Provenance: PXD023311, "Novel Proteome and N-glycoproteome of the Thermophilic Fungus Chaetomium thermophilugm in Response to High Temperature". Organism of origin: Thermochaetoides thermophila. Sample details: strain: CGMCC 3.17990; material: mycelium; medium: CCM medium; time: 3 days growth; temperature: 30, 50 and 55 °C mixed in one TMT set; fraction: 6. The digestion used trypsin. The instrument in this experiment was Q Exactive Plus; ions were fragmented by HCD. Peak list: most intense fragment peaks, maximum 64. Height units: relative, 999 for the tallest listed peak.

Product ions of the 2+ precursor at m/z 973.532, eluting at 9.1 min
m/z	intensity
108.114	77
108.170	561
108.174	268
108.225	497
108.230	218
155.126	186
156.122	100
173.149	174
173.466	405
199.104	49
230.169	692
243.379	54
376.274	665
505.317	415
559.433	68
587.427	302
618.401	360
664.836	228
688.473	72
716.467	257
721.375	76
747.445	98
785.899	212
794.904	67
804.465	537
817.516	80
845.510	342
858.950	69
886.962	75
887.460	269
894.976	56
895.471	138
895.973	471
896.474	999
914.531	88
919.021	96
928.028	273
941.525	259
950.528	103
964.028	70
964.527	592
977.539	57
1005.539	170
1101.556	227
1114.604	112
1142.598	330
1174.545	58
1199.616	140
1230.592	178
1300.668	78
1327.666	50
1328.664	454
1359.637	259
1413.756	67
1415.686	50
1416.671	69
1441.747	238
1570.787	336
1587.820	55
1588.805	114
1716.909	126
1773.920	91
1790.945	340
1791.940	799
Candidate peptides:
  [TMT6plex]-K[TMT6plex]EEC[Carbamidomethyl]HGEIEK[TMT6plex]	99%
Chemical formula: C75[13C]12H143N18[15N]3O26S | Matched intensity: 53% | Bonds covered: 9 of 9 | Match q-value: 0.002
Assignments: whole tag = 230.169; y1 = 376.274; precursor-18^2+ = 964.527; y5 = 804.465; b7 = 1328.664; y2 = 505.317; y3 = 618.401; b3 = 845.510; b9 = 1570.787; b5 = 1142.598; b1 = 587.427; y6 = 941.525; y9 = 1359.637; b2 = 716.467; b8 = 1441.747; b7^2+ = 664.836; y7 = 1101.556; b9^2+ = 785.899; y8 = 1230.592; b4 = 1005.539; b6 = 1199.616; a5 = 1114.604; y4 = 747.445; a3 = 817.516; a7 = 1300.668; b8^2+ = 721.375; a2 = 688.473; a1 = 559.433; a8 = 1413.756; a4 = 977.539